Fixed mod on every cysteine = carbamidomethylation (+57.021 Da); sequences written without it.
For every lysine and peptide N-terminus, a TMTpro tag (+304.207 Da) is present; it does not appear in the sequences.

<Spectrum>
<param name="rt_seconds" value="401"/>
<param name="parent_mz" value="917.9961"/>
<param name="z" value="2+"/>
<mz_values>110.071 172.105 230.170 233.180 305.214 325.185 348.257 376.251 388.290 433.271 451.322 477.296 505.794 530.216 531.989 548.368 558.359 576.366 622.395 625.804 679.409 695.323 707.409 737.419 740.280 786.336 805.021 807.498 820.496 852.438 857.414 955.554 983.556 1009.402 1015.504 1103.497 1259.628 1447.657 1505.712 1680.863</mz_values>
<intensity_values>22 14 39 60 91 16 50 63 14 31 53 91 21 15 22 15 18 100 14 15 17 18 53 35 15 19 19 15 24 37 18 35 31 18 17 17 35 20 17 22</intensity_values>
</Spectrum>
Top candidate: ATVMLYDDGNK
Confidence in the match: 99%
Monoisotopic mass: 1833.9792 Da
Backbone bonds with an ion: 9 of 10
Source protein: Vasodilator-stimulated phosphoprotein (VASP, P50552)
Order taken from the database: G9-N10
Explained peaks:
ion	m/z
tag ion	305.214
a(1)	348.257
b(1)	376.251
y(1)	451.322
b(2)	477.296
a(3)	548.368
b(3)-H2O	558.359
b(3)	576.366
y(3)	622.395
a(4)	679.409
b(4)	707.409
y(4)	737.419
b(5)	820.496
y(5)	852.438
b(6)	983.556
y(6)	1015.504
y(8)	1259.628

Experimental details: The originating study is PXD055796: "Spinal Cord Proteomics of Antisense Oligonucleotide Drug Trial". The sample derives from Homo sapiens. Experimental condition: run type: fraction series; material: spinal cord tissue; extract: high-pH reversed-phase peptide fraction; fraction: 86. The digestion used trypsin. These are HCD spectra acquired on Orbitrap Astral.